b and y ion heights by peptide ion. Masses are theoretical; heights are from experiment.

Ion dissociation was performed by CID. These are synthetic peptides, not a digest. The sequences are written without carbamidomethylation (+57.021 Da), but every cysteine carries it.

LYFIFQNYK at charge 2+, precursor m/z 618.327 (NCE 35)
[
* 276.642|2 <y4(2+)>
* 277.155|25 <b2>
* 310.176|3 <y2>
* 350.177|1 <y5(2+)>
* 424.219|38 <y3>
* 480.253|13 <y7(2+)>
* 537.307|21 <b4>
* 552.278|17 <y4>
* 561.785|11 <y8(2+)>
* 684.376|11 <b5>
* 699.346|60 <y5>
* 812.430|39 <y6>
* 926.477|2 <b7>
* 959.499|100 <y7>
* 1089.540|6 <b8>
* 1122.562|2 <y8>
]

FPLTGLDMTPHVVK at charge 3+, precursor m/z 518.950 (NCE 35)
[
* 241.658|4 <y4(2+)>
* 245.128|15 <b2>
* 246.181|6 <y2>
* 290.184|25 <y5(2+)>
* 340.708|2 <y6(2+)>
* 345.250|6 <y3>
* 358.213|6 <b3>
* 406.228|31 <y7(2+)>
* 459.260|19 <b4>
* 463.742|42 <y8(2+)>
* 482.309|12 <y4>
* 548.795|31 <y10(2+)>
* 579.361|88 <y5>
* 599.318|38 <y11(2+)>
* 605.800|25 <b11(2+)>
* 629.366|8 <b6>
* 655.334|13 <b12(2+)>
* 655.860|100 <y12(2+)>
* 680.409|21 <y6>
* 704.868|83 <b13(2+)>
* 744.393|52 <b7>
* 811.449|12 <y7>
* 875.433|27 <b8>
* 926.476|10 <y8>
* 976.481|6 <b9>
]

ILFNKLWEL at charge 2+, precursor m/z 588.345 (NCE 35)
[
* 227.175|27 <b2>
* 261.145|11 <y2>
* 374.244|6 <b3>
* 447.224|19 <y3>
* 458.276|11 <b7(2+)>
* 475.261|13 <y7(2+)>
* 488.287|11 <b4>
* 522.797|68 <b8(2+)>
* 531.803|21 <y8(2+)>
* 560.308|24 <y4>
* 616.382|10 <b5>
* 688.403|5 <y5>
* 729.466|22 <b6>
* 802.446|17 <y6>
* 915.545|51 <b7>
* 949.514|100 <y7>
* 1044.588|24 <b8>
* 1062.598|5 <y8>
]

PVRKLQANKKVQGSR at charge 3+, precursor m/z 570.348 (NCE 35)
[
* 175.119|3 <y1>
* 319.172|6 <y3>
* 337.701|18 <y6(2+)>
* 353.230|9 <b3>
* 397.256|6 <b7(2+)>
* 401.748|11 <y7(2+)>
* 447.231|37 <y4>
* 454.277|9 <b8(2+)>
* 458.770|5 <y8(2+)>
* 481.325|4 <b4>
* 494.288|6 <y9(2+)>
* 518.325|81 <b9(2+)>
* 546.299|100 <y5>
* 558.318|25 <y10(2+)>
* 582.372|16 <b10(2+)>
* 594.409|5 <b5>
* 614.860|5 <y11(2+)>
* 631.906|18 <b11(2+)>
* 674.394|74 <y6>
* 678.907|15 <y12(2+)>
* 695.936|11 <b12(2+)>
* 722.467|14 <b6>
* 724.446|5 <b13(2+)>
* 756.958|8 <y13(2+)>
* 767.962|11 <b14(2+)>
* 793.504|11 <b7>
* 802.489|11 <y7>
* 806.492|4 <y14(2+)>
* 907.547|15 <b8>
* 916.532|4 <y8>
* 1035.642|14 <b9>
]

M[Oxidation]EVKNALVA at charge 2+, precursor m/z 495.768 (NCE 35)
[
* 189.123|12 <y2>
* 277.085|3 <b2>
* 345.168|1 <b6(2+)>
* 376.154|4 <b3>
* 401.710|25 <b7(2+)>
* 451.244|100 <b8(2+)>
* 487.287|11 <y5>
* 615.382|4 <y6>
* 689.329|3 <b6>
* 714.451|4 <y7>
* 802.413|52 <b7>
]

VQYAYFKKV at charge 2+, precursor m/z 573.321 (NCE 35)
[
* 228.134|39 <b2>
* 246.181|12 <y2>
* 374.276|7 <y3>
* 391.198|16 <b3>
* 459.758|9 <y7(2+)>
* 462.235|5 <b4>
* 514.782|42 <b8(2+)>
* 521.345|11 <y4>
* 523.787|68 <y8(2+)>
* 625.298|4 <b5>
* 684.408|19 <y5>
* 755.445|29 <y6>
* 772.366|10 <b6>
* 900.461|8 <b7>
* 918.508|100 <y7>
* 1028.556|2 <b8>
* 1046.567|2 <y8>
]

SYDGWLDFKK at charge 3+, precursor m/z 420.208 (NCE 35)
[
* 211.642|1 <y3(2+)>
* 251.103|8 <b2>
* 366.130|2 <b3>
* 447.248|8 <y7(2+)>
* 504.761|100 <y8(2+)>
* 537.303|2 <y4>
* 586.293|4 <y9(2+)>
* 650.387|1 <y5>
]

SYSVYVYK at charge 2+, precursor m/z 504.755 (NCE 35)
[
* 251.103|30 <b2>
* 286.658|19 <y4(2+)>
* 310.176|4 <y2>
* 338.135|4 <b3>
* 409.245|3 <y3>
* 437.203|1 <b4>
* 461.239|3 <y7(2+)>
* 572.308|10 <y4>
* 671.376|7 <y5>
* 699.335|1 <b6>
* 758.408|100 <y6>
]

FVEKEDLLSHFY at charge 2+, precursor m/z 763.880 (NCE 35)
[
* 247.144|8 <b2>
* 329.150|16 <y2>
* 376.187|6 <b3>
* 466.208|19 <y3>
* 504.282|5 <b4>
* 531.279|2 <b9(2+)>
* 553.241|39 <y4>
* 576.290|16 <y9(2+)>
* 599.809|59 <b10(2+)>
* 633.324|12 <b5>
* 640.812|26 <y10(2+)>
* 666.325|20 <y5>
* 673.343|100 <b11(2+)>
* 690.346|9 <y11(2+)>
* 748.351|19 <b6>
* 779.409|15 <y6>
* 861.435|16 <b7>
* 894.436|18 <y7>
* 974.519|42 <b8>
* 1023.478|29 <y8>
* 1061.551|31 <b9>
* 1151.573|21 <y9>
* 1198.610|21 <b10>
* 1280.616|18 <y10>
]

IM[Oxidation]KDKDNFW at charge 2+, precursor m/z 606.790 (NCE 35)
[
* 205.097|10 <y1>
* 261.127|18 <b2>
* 352.166|16 <y2>
* 389.222|6 <b3>
* 431.210|4 <b7(2+)>
* 466.208|10 <y3>
* 476.730|12 <y7(2+)>
* 504.249|100 <b4>
* 550.247|41 <y8(2+)>
* 581.235|4 <y4>
* 632.344|6 <b5>
* 709.330|10 <y5>
* 747.371|16 <b6>
* 824.357|27 <y6>
* 861.413|20 <b7>
* 952.452|65 <y7>
* 1008.482|24 <b8>
]

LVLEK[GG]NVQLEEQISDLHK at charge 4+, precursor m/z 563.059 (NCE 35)
[
* 213.160|4 <b2>
* 447.233|1 <y11(3+)>
* 455.286|1 <b4>
* 455.771|2 <b7(2+)>
* 480.256|1 <y12(3+)>
* 519.801|1 <b8(2+)>
* 549.775|2 <y9(2+)>
* 599.315|4 <y5>
* 606.317|4 <y10(2+)>
* 641.997|3 <y15(3+)>
* 670.346|8 <y11(2+)>
* 679.692|100 <y16(3+)>
* 712.399|4 <y6>
* 719.880|1 <y12(2+)>
* 776.902|1 <y13(2+)>
]

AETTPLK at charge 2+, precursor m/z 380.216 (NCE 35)
[
* 147.113|9 <y1>
* 201.087|58 <b2>
* 302.135|7 <b3>
* 344.697|9 <y6(2+)>
* 357.250|13 <y3>
* 458.297|7 <y4>
* 559.345|100 <y5>
* 613.319|7 <b6>
]

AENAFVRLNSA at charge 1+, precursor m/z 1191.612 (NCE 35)
[
* 386.167|3 <b4>
* 533.235|4 <b5>
* 560.315|3 <y5>
* 632.304|5 <b6>
* 659.383|2 <y6>
* 788.405|22 <b7>
* 806.452|6 <y7>
* 877.489|10 <y8>
* 901.489|3 <b8>
* 991.532|100 <y9>
* 1015.532|9 <b9>
* 1102.564|14 <b10>
* 1120.575|60 <y10>
]

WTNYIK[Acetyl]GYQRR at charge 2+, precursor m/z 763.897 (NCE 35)
[
* 288.134|20 <b2>
* 331.220|5 <y2>
* 340.185|4 <y5(2+)>
* 402.177|19 <b3>
* 425.238|11 <y6(2+)>
* 453.229|2 <b7(2+)>
* 459.279|10 <y3>
* 481.780|7 <y7(2+)>
* 563.312|43 <y8(2+)>
* 565.241|36 <b4>
* 598.790|26 <b9(2+)>
* 620.333|60 <y9(2+)>
* 622.342|18 <y4>
* 670.857|51 <y10(2+)>
* 676.841|23 <b10(2+)>
* 678.325|32 <b5>
* 679.363|40 <y5>
* 848.430|26 <b6>
* 849.469|25 <y6>
* 905.452|6 <b7>
* 962.553|13 <y7>
* 1068.515|8 <b8>
* 1125.616|5 <y8>
* 1196.573|5 <b9>
* 1239.659|5 <y9>
* 1352.675|100 <b10>
]